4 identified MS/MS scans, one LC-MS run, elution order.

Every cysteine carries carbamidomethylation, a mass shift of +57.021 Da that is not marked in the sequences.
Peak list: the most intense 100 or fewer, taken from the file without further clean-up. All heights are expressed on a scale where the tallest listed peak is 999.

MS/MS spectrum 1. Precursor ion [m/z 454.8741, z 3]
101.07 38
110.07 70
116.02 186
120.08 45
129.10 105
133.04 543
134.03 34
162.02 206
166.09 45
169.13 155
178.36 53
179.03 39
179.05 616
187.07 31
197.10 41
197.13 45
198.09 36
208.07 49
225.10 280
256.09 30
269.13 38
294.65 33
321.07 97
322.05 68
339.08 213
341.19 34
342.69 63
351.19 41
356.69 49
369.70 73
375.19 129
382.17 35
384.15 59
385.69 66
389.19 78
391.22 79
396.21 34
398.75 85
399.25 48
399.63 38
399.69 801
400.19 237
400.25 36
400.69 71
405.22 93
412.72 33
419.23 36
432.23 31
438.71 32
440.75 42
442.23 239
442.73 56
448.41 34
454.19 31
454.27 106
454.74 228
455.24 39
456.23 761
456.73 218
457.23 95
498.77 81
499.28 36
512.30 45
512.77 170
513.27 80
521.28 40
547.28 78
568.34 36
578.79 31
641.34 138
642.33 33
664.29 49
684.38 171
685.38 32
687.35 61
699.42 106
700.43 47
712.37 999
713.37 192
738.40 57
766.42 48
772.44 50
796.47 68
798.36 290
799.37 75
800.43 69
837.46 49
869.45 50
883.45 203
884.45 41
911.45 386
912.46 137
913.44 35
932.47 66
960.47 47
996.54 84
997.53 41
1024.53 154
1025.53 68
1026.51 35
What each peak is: 179.05: y1 +C, 339.08: y2 +C, 225.10: b2 +SH, 798.36: b7, 399.69: b7²⁺, 911.45: b8 +I, 1024.53: b9 +I, 512.77: b9²⁺, 321.07: y2-H2O, 197.10: a2, 883.45: a8, 996.54: a9, 101.07: Q immonium, 110.07: H immonium, 133.04: C(cam) immonium, 400.19: b7²⁺ iso1, 400.69: b7²⁺ iso2, 513.27: b9²⁺ iso1, 799.37: b7 iso1, 884.45: a8 iso1, 912.46: b8 iso1, 997.53: a9 iso1, 1025.53: b9 iso1
Best hit: SHGTRMQIICC (99%)
Mods: only the fixed ones
Formula: C53H91N19O17S3
Cleavages seen: 5 of 10
Precursor neutral mass: 1361.600 Da

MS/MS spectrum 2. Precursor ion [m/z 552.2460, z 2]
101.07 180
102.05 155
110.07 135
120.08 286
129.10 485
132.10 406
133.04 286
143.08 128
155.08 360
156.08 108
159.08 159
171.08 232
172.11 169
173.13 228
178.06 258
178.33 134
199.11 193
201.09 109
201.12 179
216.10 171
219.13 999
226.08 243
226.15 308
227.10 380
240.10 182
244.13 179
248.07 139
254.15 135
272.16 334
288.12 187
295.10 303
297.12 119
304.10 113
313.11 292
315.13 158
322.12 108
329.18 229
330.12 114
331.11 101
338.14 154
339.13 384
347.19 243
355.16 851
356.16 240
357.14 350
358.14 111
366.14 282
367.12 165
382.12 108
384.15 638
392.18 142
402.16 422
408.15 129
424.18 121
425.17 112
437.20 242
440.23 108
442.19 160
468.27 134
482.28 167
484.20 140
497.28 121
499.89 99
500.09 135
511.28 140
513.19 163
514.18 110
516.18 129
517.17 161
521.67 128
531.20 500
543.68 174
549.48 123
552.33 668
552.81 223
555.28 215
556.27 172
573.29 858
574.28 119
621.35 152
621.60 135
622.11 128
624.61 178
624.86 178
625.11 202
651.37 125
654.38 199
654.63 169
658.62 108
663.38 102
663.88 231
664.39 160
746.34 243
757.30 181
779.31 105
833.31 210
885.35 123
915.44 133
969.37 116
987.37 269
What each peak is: 132.10: y1 +L, 219.13: y2 +S, 347.19: y3 +Q, 573.29: y5 +PE, 402.16: b4, 531.20: b5 +E, 757.30: b7 +PE, 885.35: b8 +Q, 201.12: y2-H2O, 329.18: y3-H2O, 555.28: y5-H2O, 556.27: y5-NH3, 226.08: b2-H2O, 313.11: b3-H2O, 384.15: b4-H2O, 513.19: b5-H2O, 514.18: b5-NH3, 102.05: a1, 216.10: a2, 288.12: int. SAE, 355.16: int. PEQ, 442.19: int. PEQS, 484.20: int. EPEQ, 101.07: Q immonium, 574.28: y5 iso1
Best hit: ENSAEPEQSL (99%)
Mods: none
Formula: C44H70N12O21
Cleavages seen: 5 of 9
Precursor neutral mass: 1102.477 Da

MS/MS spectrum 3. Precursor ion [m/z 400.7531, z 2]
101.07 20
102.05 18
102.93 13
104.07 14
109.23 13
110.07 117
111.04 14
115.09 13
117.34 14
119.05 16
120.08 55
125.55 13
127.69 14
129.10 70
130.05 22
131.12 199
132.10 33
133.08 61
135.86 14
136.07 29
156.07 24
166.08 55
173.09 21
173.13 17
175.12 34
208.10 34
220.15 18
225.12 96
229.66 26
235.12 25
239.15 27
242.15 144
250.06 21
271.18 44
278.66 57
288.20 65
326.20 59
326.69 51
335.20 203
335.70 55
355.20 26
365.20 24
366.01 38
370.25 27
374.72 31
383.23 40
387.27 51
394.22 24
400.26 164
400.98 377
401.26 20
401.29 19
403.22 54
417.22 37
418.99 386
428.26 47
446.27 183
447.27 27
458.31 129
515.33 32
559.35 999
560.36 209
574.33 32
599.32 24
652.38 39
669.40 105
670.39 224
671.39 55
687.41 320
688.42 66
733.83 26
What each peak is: 132.10: y1 +L, 288.20: y2 +R, 387.27: y3 +V, 458.31: y4 +A, 229.66: y4²⁺, 559.35: y5 +T, 687.41: y6 +Q, 242.15: b2 +IQ, 669.40: b6, 335.20: b6²⁺, 271.18: y2-NH3, 370.25: y3-NH3, 670.39: y6-NH3, 225.12: b2-NH3, 652.38: b6-NH3, 326.20: b6-H2O²⁺, 326.69: b6-NH3²⁺, 173.09: int. TA, 428.26: int. TAVR, 101.07: Q immonium, 335.70: b6²⁺ iso1, 560.36: y5 iso1, 671.39: y6-NH3 iso1, 688.42: y6 iso1
Best hit: IQTAVRL (99%)
Mods: none
Formula: C35H65N11O10
Cleavages seen: 6 of 6
Precursor neutral mass: 799.492 Da

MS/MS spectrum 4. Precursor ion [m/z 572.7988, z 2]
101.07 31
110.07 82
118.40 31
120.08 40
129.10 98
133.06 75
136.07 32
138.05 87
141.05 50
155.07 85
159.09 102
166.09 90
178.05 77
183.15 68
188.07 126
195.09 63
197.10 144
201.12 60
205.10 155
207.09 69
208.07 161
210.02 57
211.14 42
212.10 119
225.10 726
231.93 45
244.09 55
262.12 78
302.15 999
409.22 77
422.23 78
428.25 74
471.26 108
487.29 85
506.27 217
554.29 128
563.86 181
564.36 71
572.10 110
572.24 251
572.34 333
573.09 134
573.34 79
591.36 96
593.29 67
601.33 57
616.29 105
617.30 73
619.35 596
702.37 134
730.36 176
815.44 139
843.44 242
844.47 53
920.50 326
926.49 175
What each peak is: 205.10: y1 +W, 302.15: y2 +P, 920.50: y8, 225.10: b2 +SH, 593.29: b6, 730.36: b7 +H, 843.44: b8 +L, 422.23: b8²⁺, 207.09: b2-H2O, 197.10: a2, 702.37: a7, 183.15: int. PI-CO, 201.12: int. IS, 211.14: int. PI, 409.22: int. ISAH, 619.35: int. PISAHL, 110.07: H immonium, 159.09: W immonium
Best hit: SHPISAHLPW (99%)
Mods: none
Formula: C54H77N15O13
Cleavages seen: 5 of 9
Precursor neutral mass: 1143.583 Da

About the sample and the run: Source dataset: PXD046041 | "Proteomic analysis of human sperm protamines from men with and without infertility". Sample: Homo sapiens. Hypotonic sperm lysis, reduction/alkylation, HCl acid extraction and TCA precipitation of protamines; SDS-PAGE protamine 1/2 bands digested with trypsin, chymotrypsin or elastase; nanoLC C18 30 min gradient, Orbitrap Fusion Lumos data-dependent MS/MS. Conditions of this sample: material: sperm; extract: acid-extracted protamines, gel bands of protamine 1 and 2. Digestion was done with chymotrypsin. Spectra were acquired on Orbitrap Fusion Lumos.